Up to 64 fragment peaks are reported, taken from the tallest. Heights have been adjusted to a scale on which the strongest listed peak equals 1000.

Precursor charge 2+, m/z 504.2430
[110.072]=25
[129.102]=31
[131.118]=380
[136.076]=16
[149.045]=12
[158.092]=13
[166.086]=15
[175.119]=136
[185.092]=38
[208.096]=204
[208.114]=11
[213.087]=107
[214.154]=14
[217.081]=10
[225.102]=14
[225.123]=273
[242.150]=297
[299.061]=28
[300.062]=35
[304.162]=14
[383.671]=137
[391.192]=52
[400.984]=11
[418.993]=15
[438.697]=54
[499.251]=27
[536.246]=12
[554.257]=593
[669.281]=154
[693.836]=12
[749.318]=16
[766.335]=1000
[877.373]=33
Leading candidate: LQPDYSER - 99%
Chemical formula: C43H66N12O16
Precursor mass error: -0.5 ppm
Intensity explained: 78%
From protein: Cytokine receptor common subunit gamma (IL2RG, P31785)
Protein positions: 321-328
Neutral mass: 1006.471 Da
Assignments:
- immonium Y, 136.076
- y1-NH3, 158.092
- y1, 175.119
- internal PD-CO, 185.092
- internal PD, 213.087
- a2, 214.154
- internal SE, 217.081
- b2-NH3, 225.123
- b2, 242.150
- y2, 304.162
- y6++, 383.671
- y3, 391.192
- y7-H2O++, 438.697
- y4-H2O, 536.246
- y4, 554.257
- y5, 669.281
- y6, 766.335
- y7-NH3, 877.373

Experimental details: The specimen is from Homo sapiens. Fragmentation type: HCD.